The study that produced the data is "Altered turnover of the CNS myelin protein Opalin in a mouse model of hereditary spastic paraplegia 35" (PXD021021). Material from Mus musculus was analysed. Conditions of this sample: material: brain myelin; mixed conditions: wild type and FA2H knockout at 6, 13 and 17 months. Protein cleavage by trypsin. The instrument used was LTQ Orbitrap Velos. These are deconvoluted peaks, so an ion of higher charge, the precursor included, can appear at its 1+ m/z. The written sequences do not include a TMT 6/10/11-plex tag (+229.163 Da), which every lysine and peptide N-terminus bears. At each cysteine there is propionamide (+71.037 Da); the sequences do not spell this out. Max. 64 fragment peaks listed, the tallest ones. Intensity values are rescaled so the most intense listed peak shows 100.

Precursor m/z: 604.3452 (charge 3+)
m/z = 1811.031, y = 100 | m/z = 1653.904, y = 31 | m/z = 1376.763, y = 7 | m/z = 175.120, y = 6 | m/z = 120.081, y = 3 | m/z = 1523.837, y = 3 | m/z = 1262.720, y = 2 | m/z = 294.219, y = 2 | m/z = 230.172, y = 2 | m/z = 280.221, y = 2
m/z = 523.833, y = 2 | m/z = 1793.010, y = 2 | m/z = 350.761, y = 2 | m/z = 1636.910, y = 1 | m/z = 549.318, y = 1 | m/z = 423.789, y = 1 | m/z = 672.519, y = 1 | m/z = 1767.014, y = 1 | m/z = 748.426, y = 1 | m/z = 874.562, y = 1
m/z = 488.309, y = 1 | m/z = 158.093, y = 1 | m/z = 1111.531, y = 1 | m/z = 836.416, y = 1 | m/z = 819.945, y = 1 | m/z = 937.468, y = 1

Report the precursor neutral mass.
First m/z − 1.00728, then × 3: 1810.014 Da.

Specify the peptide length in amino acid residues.
The peptide has 11 residues.

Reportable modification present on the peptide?
No.

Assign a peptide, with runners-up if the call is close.
KICTASENFLR
Conf.: 0.99
Lower-ranked matches: nothing close

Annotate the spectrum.
ion	m/z
y1	175.120
y4	549.318
y8	937.468
y9	1111.531
b1^2+	294.219
b2^2+	350.761
b3	874.562
b4^2+	488.309
b5^2+	523.833
b7	1262.720
b8	1376.763
b9	1523.837
b10	1636.910
y1-NH3	158.093
a2	672.519
p	1811.031
immonium F	120.081
cleaved tag	230.172

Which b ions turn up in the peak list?
b1, b2, b3, b4, b5, b7, b8, b9 and b10.

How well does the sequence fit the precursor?
The deviation from the calculated m/z of 604.3465 is -2.2 ppm.

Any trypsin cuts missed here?
1 missed: after K1.